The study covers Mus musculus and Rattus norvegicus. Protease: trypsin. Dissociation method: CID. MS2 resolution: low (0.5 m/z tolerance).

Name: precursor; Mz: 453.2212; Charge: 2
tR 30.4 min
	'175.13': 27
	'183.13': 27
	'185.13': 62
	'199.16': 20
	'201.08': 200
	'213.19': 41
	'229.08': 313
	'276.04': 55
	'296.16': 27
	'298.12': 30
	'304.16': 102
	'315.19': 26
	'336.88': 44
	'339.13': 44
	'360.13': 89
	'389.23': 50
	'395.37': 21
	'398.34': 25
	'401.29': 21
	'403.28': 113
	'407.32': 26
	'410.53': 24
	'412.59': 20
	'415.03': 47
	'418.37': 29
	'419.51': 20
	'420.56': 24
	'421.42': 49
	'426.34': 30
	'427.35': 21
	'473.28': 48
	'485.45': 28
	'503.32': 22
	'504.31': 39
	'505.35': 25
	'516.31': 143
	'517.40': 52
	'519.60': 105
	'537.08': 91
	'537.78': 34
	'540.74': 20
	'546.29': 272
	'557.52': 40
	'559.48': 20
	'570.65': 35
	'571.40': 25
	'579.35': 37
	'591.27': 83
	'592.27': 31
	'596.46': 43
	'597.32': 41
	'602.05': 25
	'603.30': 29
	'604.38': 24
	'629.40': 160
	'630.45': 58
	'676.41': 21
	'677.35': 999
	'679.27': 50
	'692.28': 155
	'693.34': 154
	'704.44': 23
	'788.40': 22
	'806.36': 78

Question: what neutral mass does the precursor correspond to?
In daltons, 904.428, from (m/z − 1.00728) × 2.

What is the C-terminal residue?
The residue is arginine (R).

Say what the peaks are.
175.13 = y1 +R, 304.16 = y2 +E, 546.29 = y4 +LE, 677.35 = y5 +M, 806.36 = y6 +E, 229.08 = b2 +VE, 360.13 = b3 +M, 473.28 = b4 +L, 788.40 = y6-H2O, 201.08 = a2

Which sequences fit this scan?
VEMLEER 99%

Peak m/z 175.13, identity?
m/z 175.13 is assigned as y1, that is, the last residue (R), charge 1+.

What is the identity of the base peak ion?
The peak at m/z 677.35 is assigned to y5, which represents the last 5 residues (MLEER), charge 1+.

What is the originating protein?
Nitric oxide synthase 1 (Nos1, Q9Z0J4, Mus musculus), residues 1063 to 1069 (other genes whose proteins hold it: 2).

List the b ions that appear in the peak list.
b2, b3 and b4.